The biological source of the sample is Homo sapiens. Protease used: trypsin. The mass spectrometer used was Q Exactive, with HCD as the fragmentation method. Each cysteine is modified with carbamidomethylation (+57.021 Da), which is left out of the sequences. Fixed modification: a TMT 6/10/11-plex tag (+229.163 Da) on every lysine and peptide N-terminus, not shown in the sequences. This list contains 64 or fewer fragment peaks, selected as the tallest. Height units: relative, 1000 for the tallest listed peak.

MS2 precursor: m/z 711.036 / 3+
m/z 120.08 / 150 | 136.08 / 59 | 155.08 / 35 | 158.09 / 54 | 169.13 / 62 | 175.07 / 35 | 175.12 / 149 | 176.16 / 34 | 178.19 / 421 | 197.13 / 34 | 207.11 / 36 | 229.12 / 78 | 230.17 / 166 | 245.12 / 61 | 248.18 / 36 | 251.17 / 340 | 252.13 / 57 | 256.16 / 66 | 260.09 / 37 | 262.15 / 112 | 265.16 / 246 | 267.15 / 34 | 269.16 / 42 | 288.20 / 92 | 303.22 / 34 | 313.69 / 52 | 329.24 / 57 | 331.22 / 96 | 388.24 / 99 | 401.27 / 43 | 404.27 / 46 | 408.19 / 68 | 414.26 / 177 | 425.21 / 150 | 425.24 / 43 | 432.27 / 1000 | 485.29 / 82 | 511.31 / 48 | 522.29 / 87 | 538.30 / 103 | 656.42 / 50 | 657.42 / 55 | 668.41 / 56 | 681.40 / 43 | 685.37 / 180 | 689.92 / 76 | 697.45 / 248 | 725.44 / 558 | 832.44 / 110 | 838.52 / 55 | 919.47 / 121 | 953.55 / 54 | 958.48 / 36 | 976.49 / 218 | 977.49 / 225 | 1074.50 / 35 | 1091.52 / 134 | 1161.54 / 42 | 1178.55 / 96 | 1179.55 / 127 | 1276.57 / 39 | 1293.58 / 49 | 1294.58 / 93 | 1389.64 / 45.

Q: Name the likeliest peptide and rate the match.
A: TTPPVLDSDGSFFLYSR
ID confidence: very strong
Could also be: none

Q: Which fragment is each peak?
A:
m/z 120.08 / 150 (Imm-F) | 136.08 / 59 (Imm-Y) | 155.08 / 35 (unknown) | 158.09 / 54 (y1-17) | 169.13 / 62 (int(PV-28)) | 175.07 / 35 (unknown) | 175.12 / 149 (y1) | 176.16 / 34 (unknown) | 178.19 / 421 (unknown) | 197.13 / 34 (int(PV)) | 207.11 / 36 (unknown) | 229.12 / 78 (int(LD)) | 230.17 / 166 (tag ion) | 245.12 / 61 (y2-17) | 248.18 / 36 (unknown) | 251.17 / 340 (unknown) | 252.13 / 57 (unknown) | 256.16 / 66 (unknown) | 260.09 / 37 (int(SDG)) | 262.15 / 112 (y2) | 265.16 / 246 (unknown) | 267.15 / 34 (unknown) | 269.16 / 42 (unknown) | 288.20 / 92 (unknown) | 303.22 / 34 (a1) | 313.69 / 52 (unknown) | 329.24 / 57 (unknown) | 331.22 / 96 (b1) | 388.24 / 99 (unknown) | 401.27 / 43 (unknown) | 404.27 / 46 (a2) | 408.19 / 68 (y3-17) | 414.26 / 177 (b2-18) | 425.21 / 150 (y3) | 425.24 / 43 (int(PVLD)) | 432.27 / 1000 (b2) | 485.29 / 82 (unknown) | 511.31 / 48 (b3-18) | 522.29 / 87 (int(PPVLD)) | 538.30 / 103 (y4) | 656.42 / 50 (unknown) | 657.42 / 55 (unknown) | 668.41 / 56 (unknown) | 681.40 / 43 (unknown) | 685.37 / 180 (y5) | 689.92 / 76 (unknown) | 697.45 / 248 (a5) | 725.44 / 558 (b5) | 832.44 / 110 (y6) | 838.52 / 55 (b6) | 919.47 / 121 (y7) | 953.55 / 54 (b7) | 958.48 / 36 (y8-18) | 976.49 / 218 (y8) | 977.49 / 225 (y8 isotope) | 1074.50 / 35 (y9-17) | 1091.52 / 134 (y9) | 1161.54 / 42 (unknown) | 1178.55 / 96 (y10) | 1179.55 / 127 (y10 isotope) | 1276.57 / 39 (unknown) | 1293.58 / 49 (y11) | 1294.58 / 93 (unknown) | 1389.64 / 45 (y12-17).